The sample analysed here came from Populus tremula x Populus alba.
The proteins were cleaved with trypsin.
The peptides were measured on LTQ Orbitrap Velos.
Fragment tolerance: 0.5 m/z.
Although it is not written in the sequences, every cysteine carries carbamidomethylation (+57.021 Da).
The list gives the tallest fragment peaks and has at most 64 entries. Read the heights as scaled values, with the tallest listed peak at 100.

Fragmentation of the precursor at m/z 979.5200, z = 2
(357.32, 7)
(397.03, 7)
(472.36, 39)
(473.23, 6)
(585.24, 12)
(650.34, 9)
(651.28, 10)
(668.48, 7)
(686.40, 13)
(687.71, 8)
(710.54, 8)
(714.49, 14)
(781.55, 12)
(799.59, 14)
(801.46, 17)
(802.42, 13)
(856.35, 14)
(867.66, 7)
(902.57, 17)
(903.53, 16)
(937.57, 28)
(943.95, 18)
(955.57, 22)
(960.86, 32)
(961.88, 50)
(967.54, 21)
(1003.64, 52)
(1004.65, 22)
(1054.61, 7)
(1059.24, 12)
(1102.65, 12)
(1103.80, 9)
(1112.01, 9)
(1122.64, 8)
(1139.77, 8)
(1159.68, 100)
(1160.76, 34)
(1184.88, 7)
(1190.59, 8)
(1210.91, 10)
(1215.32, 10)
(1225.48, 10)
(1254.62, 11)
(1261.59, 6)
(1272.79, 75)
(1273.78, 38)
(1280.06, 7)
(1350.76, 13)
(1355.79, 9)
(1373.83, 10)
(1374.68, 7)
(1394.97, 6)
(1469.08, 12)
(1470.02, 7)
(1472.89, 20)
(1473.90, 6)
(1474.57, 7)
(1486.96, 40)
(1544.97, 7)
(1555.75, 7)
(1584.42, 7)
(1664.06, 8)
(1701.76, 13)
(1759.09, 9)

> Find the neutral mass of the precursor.
1957.025 Da, which is the difference m/z − 1.00728 multiplied by 2.

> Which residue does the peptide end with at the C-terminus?
Lysine, symbol K.

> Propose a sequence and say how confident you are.
EDGLASIIGVTTSELPVEK
ID confidence: 0.99

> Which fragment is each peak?
y4	472.36
y6	714.49
y7	801.46
y8	902.57
y9	1003.64
y10	1102.65
y11	1159.68
y12	1272.79
y14	1472.89
b7	686.40
b8	799.59
b10	955.57
b14	1373.83
b15	1486.96
y3-H2O	357.32
b7-H2O	668.48
b8-H2O	781.55
b10-H2O	937.57
b14-H2O	1355.79
y4+i	473.23
y9+i	1004.65
y10+i	1103.80
y11+i	1160.76
y12+i	1273.78
b14+i	1374.68
y14+i	1473.90